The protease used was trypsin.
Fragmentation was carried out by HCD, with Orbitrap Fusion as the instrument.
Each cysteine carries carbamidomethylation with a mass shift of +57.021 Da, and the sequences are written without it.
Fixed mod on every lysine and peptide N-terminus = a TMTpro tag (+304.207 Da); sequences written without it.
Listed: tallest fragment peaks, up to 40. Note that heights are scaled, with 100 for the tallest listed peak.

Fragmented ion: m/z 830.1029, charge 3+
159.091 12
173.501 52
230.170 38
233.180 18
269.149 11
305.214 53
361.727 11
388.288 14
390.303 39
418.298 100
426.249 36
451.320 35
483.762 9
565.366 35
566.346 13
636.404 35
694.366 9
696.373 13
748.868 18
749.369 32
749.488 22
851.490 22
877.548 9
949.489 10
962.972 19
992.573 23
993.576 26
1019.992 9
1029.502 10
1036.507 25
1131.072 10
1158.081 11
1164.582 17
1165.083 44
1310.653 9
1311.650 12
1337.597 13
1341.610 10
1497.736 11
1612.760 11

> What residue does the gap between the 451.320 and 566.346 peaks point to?
gap=115.026; residue=aspartate (D); residue mass=115.027

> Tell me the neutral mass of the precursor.
(m/z − 1.00728) × 3 = 2487.287 Da.

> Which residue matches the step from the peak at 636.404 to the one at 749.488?
Peak-to-peak difference 113.084; matches leucine or isoleucine (L/I), residue mass 113.084.

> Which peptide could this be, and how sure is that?
#1 IFALQDWSQEDERDK 99%

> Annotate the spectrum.
ion	m/z
y1 +K	451.32
y2 +D	566.35
y3(2+) +R	361.73
y4 +E	851.49
y4(2+)	426.25
y5(2+) +D	483.76
y8 +SQE	1310.65
y9(2+) +W	748.87
b1 +I	418.30
b2 +F	565.37
b3 +A	636.40
b4 +L	749.49
b5 +Q	877.55
b6 +D	992.57
y5-17	949.49
a1	390.30
imm. W	159.09
whole tag	305.21
b6+i	993.58
y8+i	1311.65

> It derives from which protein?
Succinate--CoA ligase [ADP-forming] subunit beta, mitochondrial (Sucla2, A0A8I6A1U8), residues 276 to 290.

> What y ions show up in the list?
y1, y2, y3, y4, y5, y8 and y9.

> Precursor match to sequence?
Theoretical m/z 830.1036; mass error -0.9 ppm.